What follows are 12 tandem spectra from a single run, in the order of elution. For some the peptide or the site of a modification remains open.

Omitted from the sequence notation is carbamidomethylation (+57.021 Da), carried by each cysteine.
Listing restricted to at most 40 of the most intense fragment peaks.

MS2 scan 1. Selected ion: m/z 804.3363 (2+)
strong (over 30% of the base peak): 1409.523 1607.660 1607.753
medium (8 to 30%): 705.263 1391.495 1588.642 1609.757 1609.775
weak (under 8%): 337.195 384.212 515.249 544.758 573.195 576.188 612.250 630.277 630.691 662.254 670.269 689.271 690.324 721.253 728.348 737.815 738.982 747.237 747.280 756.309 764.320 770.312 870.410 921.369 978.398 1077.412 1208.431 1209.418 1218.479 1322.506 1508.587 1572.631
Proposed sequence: VVSNDDGSISY[Phospho]ESR (confidence 0.95)
Monoisotopic mass: 1606.6512 Da | Bonds covered: 8 of 13 | Source protein: Protein strawberry notch homolog 1 (SBNO1, A3KN83) | Protein's organism: Homo sapiens | Neutral mass: 1606.658 Da | Order not fixed by the main ion series: S8-I9, S10-R14
Peak assignments: y5 = 721.253, y7 = 921.369, y8 = 978.398, y10 = 1208.431, y11 = 1322.506, y12 = 1409.523, y12++ = 705.263, y13 = 1508.587, b5 = 515.249, b6 = 630.277, y12-H2O = 1391.495, b6-H2O = 612.250, b7-NH3 = 670.269, b8-H2O = 756.309, precursor = 1607.660, internal-ISY[Phospho]E = 573.195

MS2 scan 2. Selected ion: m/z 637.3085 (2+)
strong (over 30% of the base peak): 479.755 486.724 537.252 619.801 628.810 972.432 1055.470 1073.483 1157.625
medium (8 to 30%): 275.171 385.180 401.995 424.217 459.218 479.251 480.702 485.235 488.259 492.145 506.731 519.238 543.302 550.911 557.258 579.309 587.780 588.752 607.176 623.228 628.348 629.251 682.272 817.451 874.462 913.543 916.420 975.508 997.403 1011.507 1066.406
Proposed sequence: VTTGTS[Phospho]NTTAIK (confidence 0.40); or VTTGT[Phospho]SNTTAIK (confidence 0.20); or VTTGTSNTT[Phospho]AIK (confidence 0.15); or VTTGTSNT[Phospho]TAIK (confidence 0.15)
These differ only in where the modification sits.
Source protein: Retinoblastoma-binding protein 5 (RBBP5, Q15291) | Protein's organism: Homo sapiens | Neutral mass: 1272.602 Da
Peak assignments for the leading candidate: y9 = 972.432, y9++ = 486.724, y10 = 1073.483, y10++ = 537.252, y11++ = 587.780, y8-H3PO4 = 817.451, y9-H3PO4 = 874.462, y10-H3PO4 = 975.508, y10-H2O = 1055.470, y10-H3PO4++ = 488.259, b10-H3PO4 = 916.420, b10-NH3 = 997.403

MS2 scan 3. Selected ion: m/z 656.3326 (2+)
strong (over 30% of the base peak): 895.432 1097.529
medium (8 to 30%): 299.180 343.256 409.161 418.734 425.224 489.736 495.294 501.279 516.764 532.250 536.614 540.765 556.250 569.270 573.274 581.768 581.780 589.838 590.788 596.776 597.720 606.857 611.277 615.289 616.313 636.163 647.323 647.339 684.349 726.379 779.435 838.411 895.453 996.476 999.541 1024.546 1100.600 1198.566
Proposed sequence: LTTTGQVTS[Phospho]PVK (confidence 0.85); or LTTTGQVT[Phospho]SPVK (confidence 0.15)
These differ only in where the modification sits.
Monoisotopic mass: 1310.6483 Da | Bonds covered: 6 of 11 | Source protein: DNA ligase 3 (LIG3, P49916) | Protein's organism: Homo sapiens | Neutral mass: 1310.651 Da | Order not fixed by the main ion series: Q6-V7, T8-K12
Peak assignments for the leading candidate: y5 = 611.277, y7 = 838.411, y8 = 895.432, y9 = 996.476, y10 = 1097.529, y11 = 1198.566, y9-H2O++ = 489.736, y10-H3PO4 = 999.541, y11-H3PO4 = 1100.600, y11-H2O++ = 590.788, b7-NH3 = 684.349, precursor-H2O++ = 647.323

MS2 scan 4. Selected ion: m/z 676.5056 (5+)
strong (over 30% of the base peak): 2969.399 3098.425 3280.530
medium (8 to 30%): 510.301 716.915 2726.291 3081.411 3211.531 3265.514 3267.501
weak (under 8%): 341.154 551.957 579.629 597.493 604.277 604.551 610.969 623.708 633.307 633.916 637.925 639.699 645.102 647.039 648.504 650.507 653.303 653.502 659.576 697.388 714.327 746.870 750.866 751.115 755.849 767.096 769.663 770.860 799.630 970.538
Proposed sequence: S[Phospho]LENETLNKEEDCHS[Phospho]PTSKPPKPDQPLK (confidence 0.60); or SLENET[Phospho]LNKEEDCHS[Phospho]PTSKPPKPDQPLK (confidence 0.15); or S[Phospho]LENET[Phospho]LNKEEDCHSPTSKPPKPDQPLK (confidence 0.05)
These differ only in where the modification sits.
Source protein: Eukaryotic translation initiation factor 4B (EIF4B, P23588) | Protein's organism: Homo sapiens | Neutral mass: 3377.492 Da
Peak assignments for the leading candidate: y6 = 697.388, y9++ = 510.301, y13++ = 716.915, y15+++ = 579.629, y18+++ = 714.327, y23 = 2726.291, y25 = 2969.399, y26 = 3098.425, y27 = 3211.531, y26-NH3 = 3081.411

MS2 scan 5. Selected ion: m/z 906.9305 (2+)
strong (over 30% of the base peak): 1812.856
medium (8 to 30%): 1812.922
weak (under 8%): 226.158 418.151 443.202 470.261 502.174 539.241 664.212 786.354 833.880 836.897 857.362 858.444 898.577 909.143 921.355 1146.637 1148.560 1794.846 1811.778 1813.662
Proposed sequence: KPSPQEVSELQATY[Phospho]R (confidence 0.50)
Neutral mass: 1811.846 Da
Peak assignments: y2 = 418.151, b2 = 226.158, y3-NH3 = 502.174, y14-H2O++ = 833.880, precursor = 1812.856

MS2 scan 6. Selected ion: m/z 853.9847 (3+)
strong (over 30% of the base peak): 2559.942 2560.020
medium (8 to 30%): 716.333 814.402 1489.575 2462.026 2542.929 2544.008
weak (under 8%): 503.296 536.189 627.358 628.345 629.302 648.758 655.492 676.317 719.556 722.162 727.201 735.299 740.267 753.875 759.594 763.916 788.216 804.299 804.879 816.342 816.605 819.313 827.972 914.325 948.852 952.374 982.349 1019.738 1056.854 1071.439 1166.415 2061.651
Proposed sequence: GRSSES[Phospho]SCGVDGDY[Phospho]EDAELNPR (confidence 0.10); or GRSSESS[Phospho]CGVDGDY[Phospho]EDAELNPR (confidence 0.10); or GRSS[Phospho]ESSCGVDGDY[Phospho]EDAELNPR (confidence 0.10); or GRS[Phospho]SESSCGVDGDY[Phospho]EDAELNPR (confidence 0.10)
These differ only in where the modification sits.
Neutral mass: 2558.932 Da
Peak assignments for the leading candidate: y5 = 628.345, y7 = 814.402, b18 = 2061.651, b18-H3PO4++ = 982.349, precursor = 2559.942

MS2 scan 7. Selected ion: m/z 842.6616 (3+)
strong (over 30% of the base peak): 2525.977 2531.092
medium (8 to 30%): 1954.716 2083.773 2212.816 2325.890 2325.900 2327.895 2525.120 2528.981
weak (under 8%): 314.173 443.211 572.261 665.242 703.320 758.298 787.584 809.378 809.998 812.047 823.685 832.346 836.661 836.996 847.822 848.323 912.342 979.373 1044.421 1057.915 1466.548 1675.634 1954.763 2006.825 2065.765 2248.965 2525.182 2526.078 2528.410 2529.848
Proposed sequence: AELEEMEEVHPS[Phospho]DEEEEDATK (confidence 0.45); or AELEEMEEVHPSDEEEEDAT[Phospho]K (confidence 0.45)
These differ only in where the modification sits.
Source protein: Microtubule-associated protein 1A (MAP1A, P78559) | Protein's organism: Homo sapiens | Neutral mass: 2524.963 Da
Peak assignments for the leading candidate: y11++ = 665.242, y12 = 1466.548, y14++ = 847.822, y15++ = 912.342, y16 = 1954.716, y17 = 2083.773, y18 = 2212.816, y19 = 2325.900, b3 = 314.173, b4 = 443.211, b5 = 572.261, b7 = 832.346, y17-H2O = 2065.765, y18-H3PO4++ = 1057.915, precursor-H3PO4+++ = 809.998, precursor-H2O+++ = 836.661, precursor-NH3+++ = 836.996, precursor = 2525.977, y14++ isotope = 848.323

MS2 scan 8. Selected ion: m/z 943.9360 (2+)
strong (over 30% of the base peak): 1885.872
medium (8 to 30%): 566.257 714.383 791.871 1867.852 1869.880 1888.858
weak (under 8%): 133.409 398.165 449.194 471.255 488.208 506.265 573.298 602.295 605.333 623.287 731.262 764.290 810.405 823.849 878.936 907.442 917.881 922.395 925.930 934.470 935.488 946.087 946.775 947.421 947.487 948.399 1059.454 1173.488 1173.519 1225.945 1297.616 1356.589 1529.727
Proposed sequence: QGTAGSVINNPY[Phospho]VIMDK (confidence 0.90)
Monoisotopic mass: 1885.8645 Da | Bonds covered: 5 of 16 | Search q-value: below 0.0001 | Source protein: YEATS domain-containing protein 2 (YEATS2, Q9ULM3) | Protein's organism: Homo sapiens | Neutral mass: 1885.857 Da | Order not fixed by the main ion series: Q1-A4, G5-I8, N10-Y12, I14-K17
Peak assignments: y4 = 506.265, y5 = 605.333, y8 = 1059.454, y9 = 1173.488, y13 = 1529.727, b8 = 714.383, y14-H2O++ = 791.871, b5-NH3 = 398.165, b9-H2O = 810.405

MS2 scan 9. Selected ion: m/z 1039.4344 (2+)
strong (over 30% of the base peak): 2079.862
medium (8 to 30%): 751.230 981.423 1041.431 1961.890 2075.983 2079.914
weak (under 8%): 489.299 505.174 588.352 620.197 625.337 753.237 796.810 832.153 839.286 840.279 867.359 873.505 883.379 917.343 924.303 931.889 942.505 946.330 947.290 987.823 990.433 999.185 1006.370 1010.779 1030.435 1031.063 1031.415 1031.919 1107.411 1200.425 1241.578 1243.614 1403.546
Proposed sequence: SECQDMSLSS[Phospho]PTSVLGGSR (confidence 0.55); or SECQDMSLSSPTS[Phospho]VLGGSR (confidence 0.15); or SECQDMSLSSPTSVLGGS[Phospho]R (confidence 0.05); or SECQDMSLSSPT[Phospho]SVLGGSR (confidence 0.05)
These differ only in where the modification sits.
Source protein: Pericentrin (PCNT, O95613) | Protein's organism: Homo sapiens | Neutral mass: 2076.854 Da
Peak assignments for the leading candidate: y6 = 588.352, b4 = 505.174, b5 = 620.197, b6 = 751.230, y10-H3PO4 = 942.505, b10-H3PO4 = 1107.411, precursor-H3PO4++ = 990.433, precursor-H2O++ = 1030.435

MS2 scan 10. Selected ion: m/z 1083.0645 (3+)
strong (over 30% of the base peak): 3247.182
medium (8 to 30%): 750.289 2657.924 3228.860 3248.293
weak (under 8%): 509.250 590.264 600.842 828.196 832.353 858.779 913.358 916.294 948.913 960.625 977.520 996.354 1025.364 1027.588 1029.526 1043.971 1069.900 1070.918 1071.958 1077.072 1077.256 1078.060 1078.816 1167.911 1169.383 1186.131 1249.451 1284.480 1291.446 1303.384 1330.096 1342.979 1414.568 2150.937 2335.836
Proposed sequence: DEEDGKDSDEAEDAELY[Phospho]DDLYCPACDK (confidence 0.55)
Neutral mass: 3246.172 Da
Peak assignments: y5 = 590.264, y6 = 750.289, y7 = 913.358, b17++ = 996.354, b20++ = 1167.911, b21++ = 1249.451, b22 = 2657.924, y22-NH3++ = 1342.979, precursor-H2O+++ = 1077.072, precursor = 3247.182

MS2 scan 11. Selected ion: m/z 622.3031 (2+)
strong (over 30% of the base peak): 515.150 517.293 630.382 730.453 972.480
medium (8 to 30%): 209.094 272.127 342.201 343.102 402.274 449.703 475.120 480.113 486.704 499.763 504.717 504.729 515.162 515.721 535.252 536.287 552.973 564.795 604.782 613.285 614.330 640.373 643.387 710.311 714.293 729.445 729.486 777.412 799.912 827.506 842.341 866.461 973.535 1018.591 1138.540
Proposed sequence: DGVY[Phospho]VLDLAAK (confidence 0.99)
Monoisotopic mass: 1242.5897 Da | Bonds covered: 7 of 10 | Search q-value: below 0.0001 | Source protein: ATP-citrate synthase (ACLY, P53396) | Protein's organism: Homo sapiens | Neutral mass: 1242.592 Da | Order not fixed by the main ion series: L8-K11
Peak assignments: y4 = 402.274, y5 = 517.293, y6 = 630.382, y7 = 729.445, y8 = 972.480, y9++ = 536.287, y10++ = 564.795, b3 = 272.127, b4 = 515.150, b7 = 842.341, precursor-H2O++ = 613.285, internal-LDL = 342.201

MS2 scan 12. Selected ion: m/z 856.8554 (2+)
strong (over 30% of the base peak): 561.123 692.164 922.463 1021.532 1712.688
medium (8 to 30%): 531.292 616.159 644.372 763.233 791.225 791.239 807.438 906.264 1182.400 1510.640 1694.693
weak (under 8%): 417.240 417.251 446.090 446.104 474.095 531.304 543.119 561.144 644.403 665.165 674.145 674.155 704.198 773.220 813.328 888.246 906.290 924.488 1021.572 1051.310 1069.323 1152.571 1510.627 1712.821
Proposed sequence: SDY[Phospho]DMVDYLNELR (confidence 0.99)
Monoisotopic mass: 1711.6801 Da | Bonds covered: 10 of 12 | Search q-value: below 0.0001 | Source protein: Importin subunit beta-1 (KPNB1, Q14974) | Protein's organism: Homo sapiens | Neutral mass: 1711.696 Da | Order not fixed by the main ion series: E11-R13
Peak assignments: y3 = 417.240, y4 = 531.292, y5 = 644.372, y6 = 807.438, y7 = 922.463, y8 = 1021.532, y9 = 1152.571, y11 = 1510.627, y12++ = 813.328, b3 = 446.090, b4 = 561.123, b5 = 692.164, b6 = 791.239, b7 = 906.264, b8 = 1069.323, b9 = 1182.400, b4-H2O = 543.119, b5-H2O = 674.155, b6-H2O = 773.220, b7-H2O = 888.246, b8-H2O = 1051.310, a6 = 763.233, precursor = 1712.688

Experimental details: The sample comes from Homo sapiens. Recorded for this sample: strain: HEK293T; material: cell lysate; extract: TiO2 phosphopeptide enrichment. Proteins were subjected to digestion with trypsin.